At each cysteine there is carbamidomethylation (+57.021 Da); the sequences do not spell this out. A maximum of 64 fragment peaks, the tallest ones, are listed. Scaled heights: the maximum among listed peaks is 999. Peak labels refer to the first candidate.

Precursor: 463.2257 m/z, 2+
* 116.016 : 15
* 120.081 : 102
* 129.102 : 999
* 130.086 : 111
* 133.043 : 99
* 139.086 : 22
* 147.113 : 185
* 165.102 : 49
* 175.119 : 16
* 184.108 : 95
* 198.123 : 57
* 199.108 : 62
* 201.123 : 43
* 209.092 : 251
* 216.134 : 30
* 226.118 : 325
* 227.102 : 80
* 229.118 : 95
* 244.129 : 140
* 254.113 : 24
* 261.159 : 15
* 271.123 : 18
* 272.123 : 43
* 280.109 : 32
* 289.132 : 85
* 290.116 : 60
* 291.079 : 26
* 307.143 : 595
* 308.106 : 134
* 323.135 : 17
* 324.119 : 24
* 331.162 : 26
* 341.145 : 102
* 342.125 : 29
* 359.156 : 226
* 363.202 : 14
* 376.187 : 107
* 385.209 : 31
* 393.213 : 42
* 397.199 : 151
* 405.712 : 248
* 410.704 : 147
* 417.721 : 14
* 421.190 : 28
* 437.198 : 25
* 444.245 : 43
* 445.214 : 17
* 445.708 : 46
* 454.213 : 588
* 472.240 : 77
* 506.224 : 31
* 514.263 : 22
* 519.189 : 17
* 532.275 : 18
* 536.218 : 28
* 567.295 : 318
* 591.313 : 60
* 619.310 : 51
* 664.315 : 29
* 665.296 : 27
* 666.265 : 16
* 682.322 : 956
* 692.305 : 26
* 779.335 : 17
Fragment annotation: 147.113 -> y1+; 307.143 -> y2+; 454.213 -> y3+; 567.295 -> y4+; 682.322 -> y5+; 405.712 -> y6++; 244.129 -> b2+; 359.156 -> b3+; 472.240 -> b4+; 619.310 -> b5+; 779.335 -> b6+; 129.102 -> y1-H2O+; 130.086 -> y1-NH3+; 289.132 -> y2-H2O+; 290.116 -> y2-NH3+; 664.315 -> y5-H2O+; 665.296 -> y5-NH3+; 397.199 -> y6-NH3++; 226.118 -> b2-H2O+; 227.102 -> b2-NH3+; 341.145 -> b3-H2O+; 216.134 -> a2+; 331.162 -> a3+; 444.245 -> a4+; 591.313 -> a5+; 201.123 -> int. DI-CO; 229.118 -> int. DI; 261.159 -> int. IF; 280.109 -> int. FC-CO; 308.106 -> int. FC; 376.187 -> int. DIF; 421.190 -> int. IFC; 536.218 -> int. DIFC; 120.081 -> immonium F; 133.043 -> immonium C(cam)
Assignment: DKDIFCK
ID confidence: 99%
Modifications: only the fixed ones; Chemical formula: C40H64N10O13S; Calculated monoisotopic mass: 924.4375 Da; Error: -0.7 ppm; Share of listed intensity explained: 84%; Bonds covered: 6 of 6; Order not shown by the fragments: none

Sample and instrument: Recorded for this sample: run type: standard. Fragmentation technique: HCD. Origin: chemical peptide synthesis.